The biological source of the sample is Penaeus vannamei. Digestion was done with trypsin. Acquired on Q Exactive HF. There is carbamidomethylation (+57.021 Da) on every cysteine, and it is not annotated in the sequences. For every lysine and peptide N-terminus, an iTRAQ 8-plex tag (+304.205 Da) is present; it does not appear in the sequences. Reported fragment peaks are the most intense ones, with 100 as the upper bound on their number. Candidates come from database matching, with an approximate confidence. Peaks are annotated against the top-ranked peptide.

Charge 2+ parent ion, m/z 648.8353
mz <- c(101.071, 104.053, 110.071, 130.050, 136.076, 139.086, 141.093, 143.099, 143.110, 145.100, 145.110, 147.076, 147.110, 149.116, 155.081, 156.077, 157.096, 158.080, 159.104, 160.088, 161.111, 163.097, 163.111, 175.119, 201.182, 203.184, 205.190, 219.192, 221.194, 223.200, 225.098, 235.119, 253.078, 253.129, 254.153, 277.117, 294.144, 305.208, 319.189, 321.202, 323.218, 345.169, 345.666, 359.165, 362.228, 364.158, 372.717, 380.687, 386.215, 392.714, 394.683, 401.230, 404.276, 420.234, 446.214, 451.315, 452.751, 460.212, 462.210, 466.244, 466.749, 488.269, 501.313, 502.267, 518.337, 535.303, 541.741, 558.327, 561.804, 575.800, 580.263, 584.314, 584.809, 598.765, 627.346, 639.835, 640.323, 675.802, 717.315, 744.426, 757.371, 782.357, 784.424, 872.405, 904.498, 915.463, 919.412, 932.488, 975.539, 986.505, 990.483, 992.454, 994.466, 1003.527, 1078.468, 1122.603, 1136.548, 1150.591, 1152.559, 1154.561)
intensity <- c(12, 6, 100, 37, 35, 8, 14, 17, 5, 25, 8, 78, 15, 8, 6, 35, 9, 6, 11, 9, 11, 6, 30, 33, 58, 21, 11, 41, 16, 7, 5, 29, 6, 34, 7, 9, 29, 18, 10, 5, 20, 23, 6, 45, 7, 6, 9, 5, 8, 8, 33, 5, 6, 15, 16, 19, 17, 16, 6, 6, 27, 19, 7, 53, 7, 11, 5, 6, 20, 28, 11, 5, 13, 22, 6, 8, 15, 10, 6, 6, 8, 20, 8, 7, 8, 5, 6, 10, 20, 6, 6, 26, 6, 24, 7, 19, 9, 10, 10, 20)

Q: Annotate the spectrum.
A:
y1: 147.076
b7++: 502.267
y1-NH3: 130.050
y2: 294.144
b8++: 575.800
b6++: 466.749
b7: 1003.527
a8: 1122.603
prec-NH3++: 640.323
Q immonium: 101.071
b8: 1150.591
b6: 932.488
b4++: 372.717
y2-NH3: 277.117
prec-H2O++: 639.835
b5-NH3: 784.424
a6: 904.498
b5-NH3++: 392.714
b2: 518.337
b2-NH3: 501.313
b1: 362.228
b7-NH3: 986.505
M immonium: 104.053
b4: 744.426
b5++: 401.230
b6-NH3: 915.463

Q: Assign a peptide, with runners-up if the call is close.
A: GRPEGMAFQ
Probability: 99%

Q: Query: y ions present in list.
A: y1 and y2.

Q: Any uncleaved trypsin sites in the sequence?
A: It has none.

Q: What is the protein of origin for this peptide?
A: Prophenoloxidase-1 (C7M84_021009, A0A3R7LRU7), residues 633 to 641 (not unique: other genes encoding it, 3).

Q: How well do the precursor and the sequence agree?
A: Error in ppm: -3.0 (calculated m/z 648.8372).